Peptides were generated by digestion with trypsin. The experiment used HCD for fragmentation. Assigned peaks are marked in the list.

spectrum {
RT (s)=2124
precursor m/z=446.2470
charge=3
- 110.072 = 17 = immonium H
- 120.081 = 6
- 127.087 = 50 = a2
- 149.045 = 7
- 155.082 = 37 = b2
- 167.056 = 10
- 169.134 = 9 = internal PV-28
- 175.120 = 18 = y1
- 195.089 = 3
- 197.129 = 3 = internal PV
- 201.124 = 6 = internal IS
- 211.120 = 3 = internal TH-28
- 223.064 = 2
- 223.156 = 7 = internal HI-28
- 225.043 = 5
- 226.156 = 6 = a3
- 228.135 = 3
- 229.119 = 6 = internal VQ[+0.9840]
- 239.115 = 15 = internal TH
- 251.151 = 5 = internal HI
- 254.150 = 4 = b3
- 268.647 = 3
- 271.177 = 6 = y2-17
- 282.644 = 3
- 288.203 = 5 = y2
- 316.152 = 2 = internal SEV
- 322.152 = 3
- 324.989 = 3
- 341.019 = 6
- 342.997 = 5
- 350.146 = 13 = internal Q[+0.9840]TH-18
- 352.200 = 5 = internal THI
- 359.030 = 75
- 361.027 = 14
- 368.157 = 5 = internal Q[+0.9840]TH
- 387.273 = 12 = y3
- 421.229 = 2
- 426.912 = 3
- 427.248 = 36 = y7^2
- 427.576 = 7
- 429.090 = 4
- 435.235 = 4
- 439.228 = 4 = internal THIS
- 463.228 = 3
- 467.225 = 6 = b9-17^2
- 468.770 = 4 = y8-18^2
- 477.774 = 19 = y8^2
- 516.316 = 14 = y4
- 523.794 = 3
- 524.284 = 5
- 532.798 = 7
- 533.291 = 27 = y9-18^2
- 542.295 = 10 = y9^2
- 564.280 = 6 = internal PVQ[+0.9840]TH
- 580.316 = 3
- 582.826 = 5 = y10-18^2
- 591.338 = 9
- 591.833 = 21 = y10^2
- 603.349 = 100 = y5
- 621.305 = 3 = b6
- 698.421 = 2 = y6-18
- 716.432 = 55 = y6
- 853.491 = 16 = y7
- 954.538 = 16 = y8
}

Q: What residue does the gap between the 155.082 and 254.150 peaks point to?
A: gap=99.068; residue=valine (V); residue mass=99.068

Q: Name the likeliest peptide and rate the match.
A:
1) GPVQ[+0.9840]THISEVIR: secure, 99%

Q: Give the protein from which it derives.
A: Serine/threonine-protein phosphatase 6 regulatory subunit 2 (PPP6R2, O75170), residues 494 to 505.

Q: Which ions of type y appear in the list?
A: y1, y2, y3, y4, y5, y6, y7, y8, y9 and y10.